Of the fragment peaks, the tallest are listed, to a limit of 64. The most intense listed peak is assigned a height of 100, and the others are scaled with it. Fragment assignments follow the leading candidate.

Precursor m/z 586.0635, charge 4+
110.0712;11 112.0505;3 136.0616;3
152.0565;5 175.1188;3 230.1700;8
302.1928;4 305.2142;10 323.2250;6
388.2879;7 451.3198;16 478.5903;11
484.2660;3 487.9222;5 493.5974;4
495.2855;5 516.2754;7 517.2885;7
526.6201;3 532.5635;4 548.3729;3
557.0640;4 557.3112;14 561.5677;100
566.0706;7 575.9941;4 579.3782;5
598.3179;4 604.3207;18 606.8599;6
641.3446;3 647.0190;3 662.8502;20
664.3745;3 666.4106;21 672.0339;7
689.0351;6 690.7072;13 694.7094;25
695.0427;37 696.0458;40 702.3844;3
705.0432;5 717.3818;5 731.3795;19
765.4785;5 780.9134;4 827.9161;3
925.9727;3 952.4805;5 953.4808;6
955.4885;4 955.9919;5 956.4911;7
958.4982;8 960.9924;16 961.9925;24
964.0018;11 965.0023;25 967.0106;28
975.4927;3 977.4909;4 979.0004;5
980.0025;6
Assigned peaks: 451.3198 [y1 +K(+304.21)], 579.3782 [y2 +Q], 666.4106 [y3 +S], 765.4785 [y4 +V], 606.8599 [y8²⁺], 664.3745 [y9²⁺ +D], 495.2855 [y10³⁺ +R], 575.9941 [y12³⁺ +LE], 516.2754 [b7-H3PO4²⁺], 561.5677 [precursor-H3PO4⁴⁺], 110.0712 [Imm-H], 305.2142 [cleaved tag]
Top candidate: (+304.21)-S(+79.97)GSLERDRPGHVSQK(+304.21)
Conf.: 65%
Other contenders: (+304.21)-SGS(+79.97)LERDRPGHVSQK(+304.21) (prob. 35%)
From protein: RNA-binding protein 12B (RBM12B, Q8IXT5) | Residues: 375-389 | Species: Homo sapiens

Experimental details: Species of origin: Homo sapiens. Sample details: material: cortical organoids. Digest: trypsin. Spectra were acquired by HCD fragmentation; the instrument was Orbitrap Fusion Lumos.